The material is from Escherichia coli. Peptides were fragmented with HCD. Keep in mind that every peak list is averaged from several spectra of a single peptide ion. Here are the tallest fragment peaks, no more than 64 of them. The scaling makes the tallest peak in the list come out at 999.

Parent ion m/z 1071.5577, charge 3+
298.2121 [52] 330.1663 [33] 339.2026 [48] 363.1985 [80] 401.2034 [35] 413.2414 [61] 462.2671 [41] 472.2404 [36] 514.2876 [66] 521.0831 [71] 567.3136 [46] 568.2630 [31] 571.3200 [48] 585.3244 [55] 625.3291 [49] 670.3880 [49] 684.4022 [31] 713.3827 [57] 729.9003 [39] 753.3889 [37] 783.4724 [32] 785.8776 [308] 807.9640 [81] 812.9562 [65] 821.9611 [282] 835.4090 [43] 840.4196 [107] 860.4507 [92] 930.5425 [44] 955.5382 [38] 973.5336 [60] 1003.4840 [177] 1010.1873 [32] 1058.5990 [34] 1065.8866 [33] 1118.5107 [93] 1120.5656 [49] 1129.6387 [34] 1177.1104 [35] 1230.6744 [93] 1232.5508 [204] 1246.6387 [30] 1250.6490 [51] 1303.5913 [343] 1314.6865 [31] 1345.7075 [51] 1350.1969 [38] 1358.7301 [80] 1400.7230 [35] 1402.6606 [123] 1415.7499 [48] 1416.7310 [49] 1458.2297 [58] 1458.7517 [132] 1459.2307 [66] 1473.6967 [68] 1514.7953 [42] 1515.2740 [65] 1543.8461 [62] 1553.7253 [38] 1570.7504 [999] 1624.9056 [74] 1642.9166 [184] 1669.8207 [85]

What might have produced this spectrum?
{"AIIDTAQFLKEQGKVPAVANDYSQYVTSR": 0.99}

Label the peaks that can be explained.
298.2121  b3
330.1663  IDT internal
339.2026  PAVA internal
363.1985  y3
401.2034  IDTA internal
413.2414  b4
462.2671  y4
514.2876  b5
567.3136  b6-18
585.3244  b6
625.3291  y5
713.3827  b7
753.3889  y6
785.8776  y14^2
812.9562  b15-18^2
821.9611  b15^2
835.4090  y15^2
840.4196  y7
860.4507  b8
955.5382  b18^2
973.5336  b9
1003.4840  y8
1010.1873  y27^3
1065.8866  prec-17^3
1118.5107  y9
1120.5656  y20^2
1177.1104  y21^2
1230.6744  b11
1232.5508  y10
1250.6490  y22^2
1303.5913  y11
1350.1969  y24^2
1358.7301  b12
1400.7230  y25^2
1402.6606  y12
1415.7499  b13
1416.7310  b26-18^2
1458.2297  y26^2
1458.7517  y26^2 isotope
1459.2307  y26^2 2nd isotope
1473.6967  y13
1543.8461  b14
1553.7253  y14-17
1570.7504  y14
1624.9056  b15-18
1642.9166  b15
1669.8207  y15